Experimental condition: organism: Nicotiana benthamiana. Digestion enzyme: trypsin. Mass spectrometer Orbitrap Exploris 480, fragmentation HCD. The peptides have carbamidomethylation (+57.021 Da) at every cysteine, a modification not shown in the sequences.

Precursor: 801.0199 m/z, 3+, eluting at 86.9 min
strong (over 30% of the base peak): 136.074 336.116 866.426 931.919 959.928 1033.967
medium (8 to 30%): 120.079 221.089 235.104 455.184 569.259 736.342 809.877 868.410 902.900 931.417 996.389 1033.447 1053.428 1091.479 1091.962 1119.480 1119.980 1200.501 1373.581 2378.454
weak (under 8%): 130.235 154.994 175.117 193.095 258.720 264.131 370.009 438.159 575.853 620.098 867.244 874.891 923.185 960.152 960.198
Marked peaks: 175.117 (y1) | 569.259 (y5) | 866.426 (y8) | 736.342 (y14++) | 809.877 (y15++) | 902.900 (y17++) | 931.417 (y18++) | 959.928 (y19++) | 1119.480 (y22++) | 221.089 (b2) | 336.116 (b3) | 193.095 (a2) | 120.079 (imm F) | 136.074 (imm Y) | 931.919 (y18++ M+1) | 1119.980 (y22++ M+1)
Top candidate: YGDFGGGEFGGYRGDPSLGYSSR, near certain, 99%
PTMs: none
Monoisotopic mass: 2400.0407 Da
Precursor error: -1.2 ppm
Cleavages seen: 11 of 22
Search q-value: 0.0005
Observed mass: 2400.038 Da
Stretches of unproven order: G7-E8, G10-D15, P16-L18, G19-S22